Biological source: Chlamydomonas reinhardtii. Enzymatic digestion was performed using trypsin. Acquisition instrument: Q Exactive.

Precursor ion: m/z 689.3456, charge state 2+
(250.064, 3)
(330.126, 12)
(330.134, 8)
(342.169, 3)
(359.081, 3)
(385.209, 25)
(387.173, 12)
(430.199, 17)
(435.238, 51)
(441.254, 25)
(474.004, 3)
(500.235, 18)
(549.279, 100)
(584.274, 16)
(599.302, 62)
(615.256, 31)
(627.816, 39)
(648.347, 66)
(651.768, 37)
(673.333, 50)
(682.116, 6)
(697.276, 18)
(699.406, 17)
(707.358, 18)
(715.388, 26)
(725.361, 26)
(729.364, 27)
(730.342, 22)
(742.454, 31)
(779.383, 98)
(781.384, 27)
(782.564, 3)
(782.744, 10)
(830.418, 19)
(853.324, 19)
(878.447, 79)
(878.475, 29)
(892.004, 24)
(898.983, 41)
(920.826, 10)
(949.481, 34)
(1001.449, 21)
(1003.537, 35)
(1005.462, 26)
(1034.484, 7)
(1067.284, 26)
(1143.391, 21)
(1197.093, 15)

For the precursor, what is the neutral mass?
That works out to 1376.677 Da: (m/z − 1.00728) × 2.

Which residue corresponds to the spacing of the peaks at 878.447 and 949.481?
The gap equals 71.034 and corresponds to alanine (A), which has a residue mass of 71.037.

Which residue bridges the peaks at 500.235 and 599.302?
The gap equals 99.067 and corresponds to valine (V), which has a residue mass of 99.068.

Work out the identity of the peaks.
y3 = 435.238 | y5 = 549.279 | y6 = 648.347 | y7 = 779.383 | y8 = 878.447 | y9 = 949.481 | b3 = 330.126 | b5 = 500.235 | b6 = 599.302 | b7 = 730.342 | int VDVA = 385.209

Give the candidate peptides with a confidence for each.
* DVDVAVMVGGYPR 0.99

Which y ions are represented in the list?
y3, y5, y6, y7, y8 and y9.

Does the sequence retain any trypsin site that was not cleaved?
Zero missed sites.